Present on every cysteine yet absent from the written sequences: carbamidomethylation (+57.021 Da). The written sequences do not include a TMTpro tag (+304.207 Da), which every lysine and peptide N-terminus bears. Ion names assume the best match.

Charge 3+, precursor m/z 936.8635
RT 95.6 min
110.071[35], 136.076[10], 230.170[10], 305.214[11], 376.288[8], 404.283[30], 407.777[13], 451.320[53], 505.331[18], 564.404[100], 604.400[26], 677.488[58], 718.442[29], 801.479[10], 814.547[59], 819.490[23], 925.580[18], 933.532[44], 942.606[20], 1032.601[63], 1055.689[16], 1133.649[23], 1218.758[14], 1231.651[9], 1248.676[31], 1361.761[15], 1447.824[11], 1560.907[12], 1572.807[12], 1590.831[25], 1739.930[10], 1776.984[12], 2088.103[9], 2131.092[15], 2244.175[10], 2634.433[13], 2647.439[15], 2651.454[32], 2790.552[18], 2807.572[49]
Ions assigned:
H immonium 110.071
Y immonium 136.076
cleaved tag 305.214
a1 376.288
b1 404.283
y4++ 407.777
y1 451.320
b2 505.331
y2 564.404
b3 604.400
y3 677.488
b4 718.442
b5-H2O 801.479
y4 814.547
b5 819.490
y5-NH3 925.580
b6 933.532
y5 942.606
b7 1032.601
y6 1055.689
b8 1133.649
y7 1218.758
b9-NH3 1231.651
b9 1248.676
b10 1361.761
y9 1447.824
y10 1560.907
b12-H2O 1572.807
b12 1590.831
y12 1776.984
Match: VTVNTNVTDLNDYLQHILK 99%
Modified residues: only the fixed ones | Error: +0.3 ppm | Explained intensity: 82% | Backbone bonds with an ion: 17 of 18 | Protein: Coatomer subunit beta (Copb1, P23514) | Protein's organism: Rattus norvegicus | Measured neutral mass: 2807.569 Da | Order not shown by the fragments: N11-D12

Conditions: Organism of origin: Rattus norvegicus. Experimental condition: material: hippocampus; time: young adult (8 weeks old at start); tmt mix: ethanol gavage and water gavage rats; fraction: 12. enzyme=trypsin. Measurements were performed with Q Exactive HF as the instrument.